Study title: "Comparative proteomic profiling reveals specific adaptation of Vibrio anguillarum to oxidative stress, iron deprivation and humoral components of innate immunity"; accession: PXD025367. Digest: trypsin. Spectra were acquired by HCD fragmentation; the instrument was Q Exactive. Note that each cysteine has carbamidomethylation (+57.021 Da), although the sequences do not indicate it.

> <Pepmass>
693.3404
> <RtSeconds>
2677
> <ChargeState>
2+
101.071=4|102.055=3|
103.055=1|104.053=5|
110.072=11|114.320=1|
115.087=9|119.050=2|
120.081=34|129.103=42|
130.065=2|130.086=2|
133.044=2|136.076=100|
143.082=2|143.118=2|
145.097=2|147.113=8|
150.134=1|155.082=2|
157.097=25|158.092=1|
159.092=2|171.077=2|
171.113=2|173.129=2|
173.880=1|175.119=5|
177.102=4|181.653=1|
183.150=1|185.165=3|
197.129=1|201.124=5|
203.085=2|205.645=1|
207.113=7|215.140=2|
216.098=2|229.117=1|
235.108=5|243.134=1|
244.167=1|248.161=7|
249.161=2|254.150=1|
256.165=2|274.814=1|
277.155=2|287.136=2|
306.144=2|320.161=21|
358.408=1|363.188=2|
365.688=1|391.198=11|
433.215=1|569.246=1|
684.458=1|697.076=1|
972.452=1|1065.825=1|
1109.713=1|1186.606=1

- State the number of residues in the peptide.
  The peptide has 12 residues.

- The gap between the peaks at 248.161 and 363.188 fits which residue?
  Measured gap 115.027 versus residue mass 115.027: a match to aspartate (D).

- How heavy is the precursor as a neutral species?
  1384.666 Da, the result of (m/z minus 1.00728) times 2.

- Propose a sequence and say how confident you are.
  [+43.0058]-LYAAFTNAQDTK (0.90)

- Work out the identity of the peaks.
  136.076 [Imm-Y]; 129.103 [a_1]; 120.081 [Imm-F]; 157.097 [b_1]; 320.161 [b_2]; 391.198 [b_3]; 115.087 [int(AA-CO)]; 147.113 [y_1]; 207.113 [int(YA-CO)]; 248.161 [y_2]; 235.108 [int(YA)]; 101.071 [Imm-Q]; 216.098 [int(TN)]; 130.086 [y_1-NH3]; 363.188 [y_3]; 306.144 [int(YAA)]; 143.082 [int(AA)]; 287.136 [int(TNA)]

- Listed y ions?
  y1, y2 and y3.

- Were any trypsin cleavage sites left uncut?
  No.

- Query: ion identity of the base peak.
  Ion Imm-Y is the peak at m/z 136.076: the immonium ion of tyrosine.

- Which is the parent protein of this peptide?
  Pyruvate dehydrogenase E1 component (aceE, A0ABR9Z730), residues 368 to 379.